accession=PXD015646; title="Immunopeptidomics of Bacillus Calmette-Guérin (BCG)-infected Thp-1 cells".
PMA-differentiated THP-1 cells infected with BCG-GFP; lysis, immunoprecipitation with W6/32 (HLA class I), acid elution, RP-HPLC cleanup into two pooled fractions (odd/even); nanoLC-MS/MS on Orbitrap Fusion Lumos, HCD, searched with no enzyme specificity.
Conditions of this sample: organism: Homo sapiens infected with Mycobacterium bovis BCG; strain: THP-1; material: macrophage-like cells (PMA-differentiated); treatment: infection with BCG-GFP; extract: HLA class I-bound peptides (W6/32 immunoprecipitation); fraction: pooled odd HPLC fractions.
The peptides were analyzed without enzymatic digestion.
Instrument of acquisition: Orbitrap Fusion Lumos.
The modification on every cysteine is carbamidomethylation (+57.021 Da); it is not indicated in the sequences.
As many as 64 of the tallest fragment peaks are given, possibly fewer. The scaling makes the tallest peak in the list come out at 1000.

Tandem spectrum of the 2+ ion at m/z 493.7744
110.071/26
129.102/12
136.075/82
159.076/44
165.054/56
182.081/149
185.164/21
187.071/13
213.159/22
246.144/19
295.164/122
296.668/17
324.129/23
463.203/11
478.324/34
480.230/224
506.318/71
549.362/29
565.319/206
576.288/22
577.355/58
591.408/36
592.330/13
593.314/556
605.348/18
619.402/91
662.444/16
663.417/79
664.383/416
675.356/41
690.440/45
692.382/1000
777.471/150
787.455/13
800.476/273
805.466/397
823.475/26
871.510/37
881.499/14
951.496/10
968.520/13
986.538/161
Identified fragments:
182.081  y1 +Y
295.164  y2 +L
663.417  y5 +RIV
800.476  y6 +H
871.510  y7 +A
187.071  b2 +DA
324.129  b3 +H
480.230  b4 +R
593.314  b5 +I
692.382  b6 +V
805.466  b7 +L
463.203  b4-NH3
576.288  b5-NH3
675.356  b6-NH3
787.455  b7-H2O
159.076  a2
565.319  a5
664.383  a6
777.471  a7
986.538  parent
185.164  internal-IV-CO
213.159  internal-IV
506.318  internal-HRIV
110.071  imm(H)
136.075  imm(Y)
Peptide: DAHRIVLY (prob. 0.99)
Modifications: none | Chemical formula: C45H71N13O12 | Theoretical neutral mass: 985.5345 Da | Precursor error: -0.3 ppm | Bonds covered: 7 of 7 | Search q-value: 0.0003 | From protein: Patatin-like phospholipase domain-containing protein 6 (PNPLA6, Q8IY17) | Residues whose order the peaks leave open: none